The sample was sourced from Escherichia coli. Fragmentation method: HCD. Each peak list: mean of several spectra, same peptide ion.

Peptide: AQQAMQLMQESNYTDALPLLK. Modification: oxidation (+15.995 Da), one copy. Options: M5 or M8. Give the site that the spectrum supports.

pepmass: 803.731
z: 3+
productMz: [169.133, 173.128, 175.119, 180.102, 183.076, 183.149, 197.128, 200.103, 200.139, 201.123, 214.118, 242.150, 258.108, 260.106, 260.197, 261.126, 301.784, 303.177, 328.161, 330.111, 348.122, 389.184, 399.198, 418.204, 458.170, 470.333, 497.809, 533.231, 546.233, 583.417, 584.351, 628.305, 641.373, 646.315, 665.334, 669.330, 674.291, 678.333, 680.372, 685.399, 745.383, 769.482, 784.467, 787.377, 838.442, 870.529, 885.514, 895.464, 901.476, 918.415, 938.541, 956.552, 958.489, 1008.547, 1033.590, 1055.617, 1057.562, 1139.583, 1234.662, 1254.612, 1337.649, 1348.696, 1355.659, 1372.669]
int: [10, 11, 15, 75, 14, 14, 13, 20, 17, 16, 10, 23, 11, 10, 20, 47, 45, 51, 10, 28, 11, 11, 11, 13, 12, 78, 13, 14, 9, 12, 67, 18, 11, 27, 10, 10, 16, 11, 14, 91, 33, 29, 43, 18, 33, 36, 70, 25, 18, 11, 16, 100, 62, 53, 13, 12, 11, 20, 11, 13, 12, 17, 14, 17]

The assignment to M5 agrees with b5 at 546.233, b6 at 674.291 and b7 at 787.377, while the assignment to M8 does not. The residue carrying it is M5: AQQAM[Oxidation]QLMQESNYTDALPLLK.

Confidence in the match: 0.99
Annotated peaks: [(183.08, "b2-NH3"), (200.10, "b2"), (260.20, "y2"), (328.16, "b3"), (399.20, "b4"), (470.33, "y4"), (546.23, "b5"), (583.42, "y5"), (674.29, "b6"), (769.48, "y7"), (787.38, "b7"), (870.53, "y8"), (918.42, "b8"), (1033.59, "y9"), (1234.66, "y11")]